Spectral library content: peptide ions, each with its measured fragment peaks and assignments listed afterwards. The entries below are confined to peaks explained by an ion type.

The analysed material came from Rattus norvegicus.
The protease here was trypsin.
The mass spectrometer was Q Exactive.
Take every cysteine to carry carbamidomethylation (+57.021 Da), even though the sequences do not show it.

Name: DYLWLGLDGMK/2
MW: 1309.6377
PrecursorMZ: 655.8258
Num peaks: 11
136.075 22 imm Y
147.112 17 y1
159.091 23 imm W
251.102 100 a2
279.097 95 b2
335.174 17 y3
392.182 28 b3
620.305 79 y6
733.387 85 y7
919.470 100 y8
1032.558 39 y9
Confidence: 99%

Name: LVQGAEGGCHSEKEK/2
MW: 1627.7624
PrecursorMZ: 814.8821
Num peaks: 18
129.102 8 y1-H2O
147.112 6 y1
185.165 47 a2
213.159 16 b2
258.146 9 y2-H2O
341.219 11 b3
404.250 7 y3
620.324 11 y5
699.808 17 y13-H2O^2
757.386 19 y6
974.425 11 y8
1013.428 7 y9-H2O
1031.453 33 y9
1160.489 18 y10
1288.555 64 y12
1399.594 95 y13-NH3
1416.618 41 y13
1628.765 100 precursor
Confidence: 90%